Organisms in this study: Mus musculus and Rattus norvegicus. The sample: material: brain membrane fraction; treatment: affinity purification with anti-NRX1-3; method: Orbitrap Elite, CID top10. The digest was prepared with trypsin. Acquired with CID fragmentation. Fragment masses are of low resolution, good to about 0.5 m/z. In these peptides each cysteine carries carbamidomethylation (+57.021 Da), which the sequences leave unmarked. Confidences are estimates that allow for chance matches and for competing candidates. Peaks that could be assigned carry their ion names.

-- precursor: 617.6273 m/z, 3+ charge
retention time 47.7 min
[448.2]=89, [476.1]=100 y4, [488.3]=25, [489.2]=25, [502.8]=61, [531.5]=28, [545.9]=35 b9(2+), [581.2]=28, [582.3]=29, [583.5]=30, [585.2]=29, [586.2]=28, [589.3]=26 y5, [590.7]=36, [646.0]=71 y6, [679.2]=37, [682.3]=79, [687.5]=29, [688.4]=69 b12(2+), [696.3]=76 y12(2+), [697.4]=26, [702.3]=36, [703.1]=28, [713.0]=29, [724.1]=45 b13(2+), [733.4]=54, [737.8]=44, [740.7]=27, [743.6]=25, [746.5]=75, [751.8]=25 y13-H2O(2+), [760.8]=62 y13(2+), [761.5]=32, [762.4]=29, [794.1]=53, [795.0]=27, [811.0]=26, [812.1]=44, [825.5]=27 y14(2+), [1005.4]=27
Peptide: NSEEPYKEIDGIAT(fo)TR [doubtful] or NSEEPYKEIDGIATT(fo)R [doubtful]
The fragments leave the site open.
Observed mass: 1849.860 Da